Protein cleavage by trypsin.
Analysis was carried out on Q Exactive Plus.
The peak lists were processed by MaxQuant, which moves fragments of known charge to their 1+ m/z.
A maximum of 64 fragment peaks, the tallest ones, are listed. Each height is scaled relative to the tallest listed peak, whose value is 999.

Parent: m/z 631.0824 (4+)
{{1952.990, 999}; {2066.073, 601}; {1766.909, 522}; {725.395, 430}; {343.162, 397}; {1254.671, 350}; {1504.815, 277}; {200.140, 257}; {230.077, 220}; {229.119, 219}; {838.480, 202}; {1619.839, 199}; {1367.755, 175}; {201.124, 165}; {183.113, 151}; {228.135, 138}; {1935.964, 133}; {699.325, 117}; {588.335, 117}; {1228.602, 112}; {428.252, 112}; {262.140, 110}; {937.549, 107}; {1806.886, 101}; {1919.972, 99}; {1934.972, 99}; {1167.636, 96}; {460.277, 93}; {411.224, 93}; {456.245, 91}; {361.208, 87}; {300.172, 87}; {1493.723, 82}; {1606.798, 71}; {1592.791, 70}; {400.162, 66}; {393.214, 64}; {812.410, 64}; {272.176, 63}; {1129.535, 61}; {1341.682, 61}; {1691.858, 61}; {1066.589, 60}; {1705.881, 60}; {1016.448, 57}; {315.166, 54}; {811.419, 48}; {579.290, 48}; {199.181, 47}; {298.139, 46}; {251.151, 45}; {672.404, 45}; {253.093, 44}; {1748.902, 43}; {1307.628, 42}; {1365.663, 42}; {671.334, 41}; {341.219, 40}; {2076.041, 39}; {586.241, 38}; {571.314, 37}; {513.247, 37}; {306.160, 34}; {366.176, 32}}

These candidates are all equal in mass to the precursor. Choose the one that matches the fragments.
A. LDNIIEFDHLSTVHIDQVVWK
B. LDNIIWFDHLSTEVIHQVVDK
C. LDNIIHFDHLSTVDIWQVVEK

Choose B, LDNIIWFDHLSTEVIHQVVDK.

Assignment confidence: very strong, 99%
Assignments: 200.140 (int. NI-CO), 201.124 (a2), 228.135 (int. NI), 229.119 (b2), 230.077 (int. DN), 251.151 (int. HL), 253.093 (int. DH), 262.140 (y2), 272.176 (int. IW-CO), 300.172 (int. IW), 315.166 (a3), 341.219 (int. NII), 343.162 (b3), 361.208 (y3), 366.176 (int. DHL), 400.162 (int. FDH), 428.252 (a4), 456.245 (b4), 460.277 (y4), 513.247 (int. FDHL), 571.314 (y5-NH3), 586.241 (int. WFDH), 588.335 (y5), 725.395 (y6), 838.480 (y7), 937.549 (y8), 1066.589 (y9), 1167.636 (y10), 1254.671 (y11), 1367.755 (y12), 1504.815 (y13), 1619.839 (y14), 1748.902 (y15-H2O), 1766.909 (y15), 1934.972 (y16-H2O), 1935.964 (y16-NH3), 1952.990 (y16), 2066.073 (y17)